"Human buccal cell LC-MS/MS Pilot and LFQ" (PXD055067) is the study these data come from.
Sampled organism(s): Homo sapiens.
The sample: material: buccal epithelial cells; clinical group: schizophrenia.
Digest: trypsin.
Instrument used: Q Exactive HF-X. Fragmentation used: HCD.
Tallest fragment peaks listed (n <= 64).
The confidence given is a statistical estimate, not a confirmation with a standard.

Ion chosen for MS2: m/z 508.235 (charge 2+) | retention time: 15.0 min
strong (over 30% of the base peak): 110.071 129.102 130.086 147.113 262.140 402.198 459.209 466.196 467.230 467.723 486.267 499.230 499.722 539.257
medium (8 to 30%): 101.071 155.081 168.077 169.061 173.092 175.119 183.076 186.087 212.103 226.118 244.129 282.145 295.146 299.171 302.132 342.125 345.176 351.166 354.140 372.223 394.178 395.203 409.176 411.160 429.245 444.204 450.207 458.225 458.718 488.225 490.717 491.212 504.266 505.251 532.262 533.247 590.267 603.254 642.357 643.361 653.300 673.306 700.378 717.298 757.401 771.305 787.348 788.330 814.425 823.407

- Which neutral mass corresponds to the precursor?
  1014.455 Da, the result of (m/z minus 1.00728) times 2.

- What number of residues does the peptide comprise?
  Residue count: 9.

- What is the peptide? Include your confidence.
  QGLNHGM[Oxidation]DK
Confidence: near certain

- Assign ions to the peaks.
  147.11 -> y1 | 262.14 -> y2 | 409.18 -> y3 | 466.20 -> y4 | 603.25 -> y5 | 302.13 -> y5²⁺ | 717.30 -> y6 | 444.20 -> y8²⁺ | 186.09 -> b2 | 299.17 -> b3 | 129.10 -> y1-H2O | 130.09 -> y1-NH3 | 244.13 -> y2-H2O | 345.18 -> y3-CH4SO | 402.20 -> y4-CH4SO | 539.26 -> y5-CH4SO | 653.30 -> y6-CH4SO | 823.41 -> y8-CH4SO | 168.08 -> b2-H2O | 169.06 -> b2-NH3 | 282.15 -> b3-NH3 | 395.20 -> b4-H2O | 532.26 -> b5-H2O | 533.25 -> b5-NH3 | 590.27 -> b6-NH3 | 295.15 -> b6-H2O²⁺ | 101.07 -> a1 | 499.23 -> p-H2O²⁺ | 499.72 -> p-NH3²⁺ | 342.13 -> int(HGM[Oxidation]) | 110.07 -> imm. H

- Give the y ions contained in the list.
  y1, y2, y3, y4, y5, y6 and y8.

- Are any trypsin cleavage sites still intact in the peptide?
  No missed sites.